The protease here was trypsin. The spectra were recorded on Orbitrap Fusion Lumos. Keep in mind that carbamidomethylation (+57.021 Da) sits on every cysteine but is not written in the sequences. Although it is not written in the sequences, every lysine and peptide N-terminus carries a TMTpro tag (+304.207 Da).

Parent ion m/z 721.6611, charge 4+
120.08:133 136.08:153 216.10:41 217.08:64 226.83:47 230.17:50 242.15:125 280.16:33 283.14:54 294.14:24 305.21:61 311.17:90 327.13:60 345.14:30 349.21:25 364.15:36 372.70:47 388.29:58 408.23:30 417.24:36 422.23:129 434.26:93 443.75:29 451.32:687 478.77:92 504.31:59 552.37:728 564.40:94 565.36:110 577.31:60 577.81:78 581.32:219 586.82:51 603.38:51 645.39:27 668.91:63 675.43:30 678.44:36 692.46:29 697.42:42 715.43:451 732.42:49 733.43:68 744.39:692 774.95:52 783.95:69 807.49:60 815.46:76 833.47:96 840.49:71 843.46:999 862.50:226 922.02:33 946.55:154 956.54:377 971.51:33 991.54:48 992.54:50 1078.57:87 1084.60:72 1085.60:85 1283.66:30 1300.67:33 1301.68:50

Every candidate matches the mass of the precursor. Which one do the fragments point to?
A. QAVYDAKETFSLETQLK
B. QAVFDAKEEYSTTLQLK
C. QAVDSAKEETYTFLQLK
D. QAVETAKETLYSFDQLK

D, i.e. QAVETAKETLYSFDQLK. Looking at matched b and y ions, we get 5 for A, 5 for B, 5 for C and 13 for D.

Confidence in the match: 0.99
What each peak is: 120.08 = imm F, 136.08 = imm Y, 305.21 = intact tag, 451.32 = y1, 504.31 = b2, 564.40 = y2, 603.38 = b3, 668.91 = b7(2+), 675.43 = y3-17, 692.46 = y3, 732.42 = b4, 733.43 = b8(2+), 774.95 = b9-18(2+), 783.95 = b9(2+), 807.49 = y4, 815.46 = b5-18, 833.47 = b5, 840.49 = b10(2+), 922.02 = b11(2+), 956.54 = b12-18(2+)
Likely interfering peptide: EFYVLQSEFYTK [z=3] - 552.37 = y2, 581.32 = b2, 715.43 = y3, 744.39 = b3, 843.46 = b4, 862.50 = y4, 991.54 = y5, 1078.57 = y6, 1084.60 = b6, 1300.67 = b8